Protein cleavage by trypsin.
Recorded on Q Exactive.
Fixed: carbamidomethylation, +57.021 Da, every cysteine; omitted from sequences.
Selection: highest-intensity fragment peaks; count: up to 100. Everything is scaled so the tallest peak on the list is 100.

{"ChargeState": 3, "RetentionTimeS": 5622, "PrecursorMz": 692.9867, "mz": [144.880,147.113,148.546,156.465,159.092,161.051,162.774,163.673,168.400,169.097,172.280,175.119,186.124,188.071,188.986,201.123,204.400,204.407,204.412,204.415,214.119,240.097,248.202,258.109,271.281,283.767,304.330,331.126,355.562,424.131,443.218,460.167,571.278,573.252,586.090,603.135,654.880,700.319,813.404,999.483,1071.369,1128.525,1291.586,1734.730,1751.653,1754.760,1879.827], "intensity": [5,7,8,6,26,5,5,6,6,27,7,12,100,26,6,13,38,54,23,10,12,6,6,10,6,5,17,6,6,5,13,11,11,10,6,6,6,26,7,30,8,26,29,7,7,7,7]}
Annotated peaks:
- 159.092: imm(W)
- 175.119: y1+
- 186.124: a2+
- 214.119: b2+
- 240.097: internal QE-H2O
- 258.109: internal QE
- 331.126: internal SDQ
- 443.218: y3+
- 460.167: internal SDQE
- 571.278: y4+
- 700.319: y5+
- 813.404: y6+
- 999.483: y7+
- 1128.525: y8+
- 1291.586: y9+
- 1754.760: b14-NH3+
Rank 1: NVSDQELYEWIEQHMR
Certainty: confident
Modifications: none
Chemical formula: C90H133N25O30S
Calculated monoisotopic mass: 2075.9371 Da
Precursor mass error: +0.6 ppm
Explained intensity: 49%
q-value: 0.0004
Observed mass: 2075.938 Da
Residues the ladder does not order: N1-V2, S3-L7, H14-M15